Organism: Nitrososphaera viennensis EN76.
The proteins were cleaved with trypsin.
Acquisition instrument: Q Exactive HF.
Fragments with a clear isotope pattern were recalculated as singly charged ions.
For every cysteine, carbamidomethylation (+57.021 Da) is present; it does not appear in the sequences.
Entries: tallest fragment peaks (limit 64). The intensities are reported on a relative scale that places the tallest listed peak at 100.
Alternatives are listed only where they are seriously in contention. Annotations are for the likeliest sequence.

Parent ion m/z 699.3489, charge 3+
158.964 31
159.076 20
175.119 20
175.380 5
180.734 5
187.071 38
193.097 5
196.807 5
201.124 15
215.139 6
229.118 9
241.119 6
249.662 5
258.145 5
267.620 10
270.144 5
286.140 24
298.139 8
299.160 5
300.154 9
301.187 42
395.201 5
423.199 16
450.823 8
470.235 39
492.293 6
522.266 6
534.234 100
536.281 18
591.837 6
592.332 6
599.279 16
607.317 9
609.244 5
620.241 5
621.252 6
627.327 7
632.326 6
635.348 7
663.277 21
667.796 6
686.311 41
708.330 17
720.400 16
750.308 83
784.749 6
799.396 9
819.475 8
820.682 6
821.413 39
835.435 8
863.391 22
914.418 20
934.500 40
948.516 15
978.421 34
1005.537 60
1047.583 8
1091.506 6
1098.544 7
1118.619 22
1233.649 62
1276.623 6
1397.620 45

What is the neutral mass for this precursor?
2095.025 Da, i.e. (m/z − 1.00728) × 3.

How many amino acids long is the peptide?
The peptide has 19 residues.

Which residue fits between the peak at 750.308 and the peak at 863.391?
The residue matching the gap of 113.083 is leucine or isoleucine (L/I), residue mass 113.084.

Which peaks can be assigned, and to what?
ion	m/z
y1 +R	175.119
y4 +PM(+15.99)D	534.234
y4(2+)	267.620
y5 +E	663.277
y6 +S	750.308
y7 +L	863.391
y8 +D	978.421
y9 +I	1091.506
b2 +DA	187.071
b3 +V	286.140
b7	708.330
b8 +I	821.413
b9 +I	934.500
b10 +A	1005.537
b11 +I	1118.619
b12 +D	1233.649
y4-64	470.235
y5-64	599.279
y6-64	686.311
y7-64	799.396
y7-18(2+)	423.199
y8-64	914.418
y10-64	1098.544
a2	159.076
a3	258.145
int(LS)	201.124
int(ID)	229.118
int(AID)	300.154

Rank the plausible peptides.
DAVIDGHIIAIDLSEPM(+15.99)DR [0.99]

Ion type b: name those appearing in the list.
b2, b3, b7, b8, b9, b10, b11 and b12.

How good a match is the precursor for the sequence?
Expected m/z 699.3491; deviation -0.3 ppm.